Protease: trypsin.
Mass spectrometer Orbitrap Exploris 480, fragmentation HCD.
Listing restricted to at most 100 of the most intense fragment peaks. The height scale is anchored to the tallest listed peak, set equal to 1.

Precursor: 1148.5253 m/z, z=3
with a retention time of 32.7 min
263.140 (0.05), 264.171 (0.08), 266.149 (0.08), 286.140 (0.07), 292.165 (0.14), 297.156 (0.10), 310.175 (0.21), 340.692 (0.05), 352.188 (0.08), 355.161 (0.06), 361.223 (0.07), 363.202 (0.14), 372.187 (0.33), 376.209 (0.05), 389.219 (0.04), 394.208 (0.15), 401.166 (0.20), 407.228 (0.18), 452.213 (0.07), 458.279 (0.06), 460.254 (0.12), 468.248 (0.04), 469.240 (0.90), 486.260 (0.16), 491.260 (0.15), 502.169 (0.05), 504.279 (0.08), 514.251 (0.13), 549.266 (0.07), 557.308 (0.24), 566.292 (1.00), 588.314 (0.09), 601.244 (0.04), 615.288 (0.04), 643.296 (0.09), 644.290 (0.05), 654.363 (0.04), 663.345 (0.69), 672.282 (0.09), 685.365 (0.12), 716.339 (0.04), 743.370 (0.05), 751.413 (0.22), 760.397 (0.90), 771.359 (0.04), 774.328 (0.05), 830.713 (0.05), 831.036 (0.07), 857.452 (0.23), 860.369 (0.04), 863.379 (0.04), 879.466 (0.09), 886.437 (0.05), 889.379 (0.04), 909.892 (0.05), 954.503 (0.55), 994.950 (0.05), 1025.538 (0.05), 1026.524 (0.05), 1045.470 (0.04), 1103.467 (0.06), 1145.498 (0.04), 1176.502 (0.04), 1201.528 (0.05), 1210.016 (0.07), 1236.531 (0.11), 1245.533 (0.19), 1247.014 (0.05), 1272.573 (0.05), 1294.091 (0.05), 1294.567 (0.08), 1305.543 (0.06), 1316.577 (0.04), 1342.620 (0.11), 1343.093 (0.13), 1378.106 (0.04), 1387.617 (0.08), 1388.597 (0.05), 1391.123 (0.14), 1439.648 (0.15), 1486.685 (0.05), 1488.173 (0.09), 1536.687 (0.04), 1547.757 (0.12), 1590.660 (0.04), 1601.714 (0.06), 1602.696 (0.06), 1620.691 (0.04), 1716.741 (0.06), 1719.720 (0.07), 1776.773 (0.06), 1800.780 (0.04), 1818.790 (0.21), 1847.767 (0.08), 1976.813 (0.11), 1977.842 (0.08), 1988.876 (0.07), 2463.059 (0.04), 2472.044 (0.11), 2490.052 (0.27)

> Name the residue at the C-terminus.
Glycine, symbol G.

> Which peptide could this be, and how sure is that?
GLDDIEMDDVDMDRVVGLDGEEAPPPPPPPAQG - 98%

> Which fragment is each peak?
372.187 = y4, 469.240 = y5 +P, 566.292 = y6 +P, 663.345 = y7 +P, 760.397 = y8 +P, 857.452 = y9 +P, 954.503 = y10 +P, 1025.538 = y11 +A, 286.140 = b3 +GLD, 401.166 = b4 +D, 514.251 = b5 +I, 643.296 = b6 +E, 774.328 = b7 +M, 1103.467 = b10 +DDV, 1719.720 = b15, 860.369 = b15 2+, 1818.790 = b16 +V, 909.892 = b16 2+, 1988.876 = b18 +GL, 994.950 = b18 2+, 1145.498 = b21 2+ +DGE, 1210.016 = b22 2+ +E, 2490.052 = b23 +A, 1245.533 = b23 2+, 1391.123 = b26 2+ +PPP, 1439.648 = b27 2+ +P, 1488.173 = b28 2+ +P, 1536.687 = b29 2+ +P, 355.161 = y4-NH3, 452.213 = y5-NH3, 549.266 = y6-NH3, 743.370 = y8-NH3, 1800.780 = b16-H2O, 2472.044 = b23-H2O, 1236.531 = b23-H2O 2+, 266.149 = int. APP, 292.165 = int. PPP, 297.156 = int. PAQ, 363.202 = int. APPP, 389.219 = int. PPPP, 394.208 = int. PPAQ, 460.254 = int. PPPPA, 491.260 = int. PPPAQ, 557.308 = int. PPPPPA, 588.314 = int. PPPPAQ